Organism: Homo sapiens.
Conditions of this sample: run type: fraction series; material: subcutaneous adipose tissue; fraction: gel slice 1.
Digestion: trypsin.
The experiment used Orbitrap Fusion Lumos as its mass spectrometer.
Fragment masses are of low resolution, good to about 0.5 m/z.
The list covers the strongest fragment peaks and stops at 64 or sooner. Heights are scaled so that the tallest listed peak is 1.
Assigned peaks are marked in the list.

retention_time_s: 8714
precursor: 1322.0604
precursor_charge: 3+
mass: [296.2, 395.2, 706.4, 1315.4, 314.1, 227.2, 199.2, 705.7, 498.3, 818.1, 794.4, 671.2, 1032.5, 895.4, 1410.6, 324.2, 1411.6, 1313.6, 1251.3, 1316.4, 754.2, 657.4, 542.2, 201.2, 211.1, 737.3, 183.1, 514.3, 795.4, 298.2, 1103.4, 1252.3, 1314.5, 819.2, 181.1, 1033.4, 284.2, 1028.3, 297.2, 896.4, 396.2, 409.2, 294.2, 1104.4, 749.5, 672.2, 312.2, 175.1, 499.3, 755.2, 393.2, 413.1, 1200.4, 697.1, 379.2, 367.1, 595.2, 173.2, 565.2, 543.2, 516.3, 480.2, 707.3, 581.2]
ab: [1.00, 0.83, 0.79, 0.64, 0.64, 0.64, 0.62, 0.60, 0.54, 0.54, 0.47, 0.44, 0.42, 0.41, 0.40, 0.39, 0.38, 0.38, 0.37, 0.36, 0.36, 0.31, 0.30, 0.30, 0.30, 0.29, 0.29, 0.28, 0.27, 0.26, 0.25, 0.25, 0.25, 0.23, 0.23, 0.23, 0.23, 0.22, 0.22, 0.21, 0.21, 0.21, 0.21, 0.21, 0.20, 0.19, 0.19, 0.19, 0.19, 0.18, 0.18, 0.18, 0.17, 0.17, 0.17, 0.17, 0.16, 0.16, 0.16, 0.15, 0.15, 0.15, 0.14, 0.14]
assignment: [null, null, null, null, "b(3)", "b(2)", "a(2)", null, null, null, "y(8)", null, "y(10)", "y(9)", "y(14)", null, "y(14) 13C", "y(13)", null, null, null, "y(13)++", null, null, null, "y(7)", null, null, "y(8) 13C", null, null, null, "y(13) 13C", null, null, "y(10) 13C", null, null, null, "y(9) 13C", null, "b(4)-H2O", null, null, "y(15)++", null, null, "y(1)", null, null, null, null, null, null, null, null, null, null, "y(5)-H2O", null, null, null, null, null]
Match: LLSLPPEAFEM[Oxidation]PLTADPTLTVTISPPLAHTGPGPVLVR (highly likely, 90%)
Modified residues: oxidation on M11
Mass error: +4.1 ppm
Observed mass: 3963.159 Da
Order taken from the database: L4-I23, P26-A28, P32-V37